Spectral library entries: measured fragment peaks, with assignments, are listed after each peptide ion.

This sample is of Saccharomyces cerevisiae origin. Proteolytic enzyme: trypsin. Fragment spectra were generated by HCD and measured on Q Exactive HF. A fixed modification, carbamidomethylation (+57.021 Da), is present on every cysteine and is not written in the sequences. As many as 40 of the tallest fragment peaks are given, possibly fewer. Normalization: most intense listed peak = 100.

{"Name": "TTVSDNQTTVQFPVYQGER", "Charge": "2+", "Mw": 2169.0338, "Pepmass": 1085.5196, "peaks": {"175.121": [15, "y1"],"185.092": [18, "b2-H2O"],"201.124": [6, "int TV"],"203.103": [11, "b2"],"243.109": [6, "int NQ"],"244.092": 6,"270.146": 6,"284.160": [19, "b3-H2O"],"357.179": 6,"361.182": [26, "y3"],"408.186": 6,"426.196": 11,"444.205": 8,"445.160": 6,"456.288": 7,"483.205": 8,"489.242": [19, "y4"],"501.254": 12,"502.251": 7,"525.272": 6,"543.279": 6,"582.275": 10,"583.289": 7,"600.267": [7, "b6-H2O"],"618.274": [6, "b6"],"652.306": [28, "y5"],"710.310": 7,"711.297": 11,"728.319": [9, "b7-H2O"],"729.302": [8, "b7-NH3"],"746.333": [10, "b7"],"831.399": [6, "y7-NH3"],"848.427": [100, "y7"],"905.457": 8,"995.495": [51, "y8"],"1106.530": [13, "y9-NH3"],"1123.554": [54, "y9"],"1222.623": [26, "y10"],"1323.673": [26, "y11"],"1424.720": [23, "y12"]}}
Assignment confidence: confident

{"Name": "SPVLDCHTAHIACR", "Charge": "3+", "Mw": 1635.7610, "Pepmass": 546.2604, "peaks": {"110.071": [48, "imm. H"],"129.102": 29,"136.076": 11,"143.082": 16,"147.113": 12,"157.097": [100, "a2"],"169.134": [61, "int PV-CO"],"175.119": [26, "y1"],"185.092": [75, "b2"],"185.165": 18,"197.129": [33, "int PV"],"256.165": [31, "a3"],"266.150": [14, "b3-H2O"],"284.160": [30, "b3"],"288.203": 12,"298.097": [19, "int CH"],"328.668": [15, "y5^2"],"335.150": [12, "y2"],"406.187": [46, "y3"],"474.234": [23, "y8-H2O^2"],"483.240": [26, "y8^2"],"517.250": [18, "y13^3"],"519.271": [42, "y4"],"554.251": [21, "y9-H2O^2"],"554.745": [16, "y9-NH3^2"],"563.255": [59, "y9^2"],"611.765": [13, "y10-H2O^2"],"620.769": [58, "y10^2"],"622.267": 24,"656.330": [52, "y5"],"668.306": [23, "y11-H2O^2"],"677.311": [92, "y11^2"],"723.314": 57,"726.846": [46, "y12^2"],"727.359": 73,"728.371": 14,"818.388": 11,"828.414": [61, "y7"],"836.399": 35,"965.475": [17, "y8"]}}
Assignment confidence: confident